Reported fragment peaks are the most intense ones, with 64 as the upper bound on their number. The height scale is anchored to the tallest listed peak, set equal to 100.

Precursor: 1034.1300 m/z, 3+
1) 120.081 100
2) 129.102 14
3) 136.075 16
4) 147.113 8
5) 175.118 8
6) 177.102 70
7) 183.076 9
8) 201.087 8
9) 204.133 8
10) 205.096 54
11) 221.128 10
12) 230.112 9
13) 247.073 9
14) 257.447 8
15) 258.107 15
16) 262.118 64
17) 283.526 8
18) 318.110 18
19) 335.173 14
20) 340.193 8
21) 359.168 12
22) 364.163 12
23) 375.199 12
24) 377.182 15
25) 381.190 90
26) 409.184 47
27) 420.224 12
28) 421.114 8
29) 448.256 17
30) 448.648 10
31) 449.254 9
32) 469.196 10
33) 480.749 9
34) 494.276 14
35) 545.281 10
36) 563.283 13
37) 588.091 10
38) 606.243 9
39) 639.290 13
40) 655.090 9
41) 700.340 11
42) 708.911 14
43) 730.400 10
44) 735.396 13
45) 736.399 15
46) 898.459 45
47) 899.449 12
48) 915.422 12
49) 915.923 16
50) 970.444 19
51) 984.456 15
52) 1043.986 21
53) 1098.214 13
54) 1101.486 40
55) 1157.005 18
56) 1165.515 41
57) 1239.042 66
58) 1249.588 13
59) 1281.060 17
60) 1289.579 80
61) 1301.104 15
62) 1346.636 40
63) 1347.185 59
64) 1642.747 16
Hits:
1. GFGFITFEDEQSVDQAVNMHFHDIMGK selected as M+1 (0.85)
2. something else (0.15)
Calculated monoisotopic mass: 3098.3902 Da
Share of listed intensity explained: 51%
Backbone bonds with an ion: 13 of 26
Neutral mass: 3099.368 Da (M+1 peak)
Stretches of unproven order: G1-F2, I5-T6, E8-V13, D14-M19, H20-F21
Fragment assignments:
ion	m/z
y1	147.113
y2	204.133
y3	335.173
y4	448.256
y5	563.283
y6	700.340
y8	984.456
y14	1642.747
y20 2+	1165.515
y21 2+	1239.042
b2	205.096
b3	262.118
b4	409.184
y1-H2O	129.102
y17-NH3 2+	970.444
y20-NH3 2+	1157.005
y22-NH3 2+	1281.060
a2	177.102
a4	381.190
int EQ-CO	230.112
int EQ	258.107
imm. F	120.081

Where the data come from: Taxonomy: Homo sapiens. Digestion: trypsin. Fragmentation method: HCD.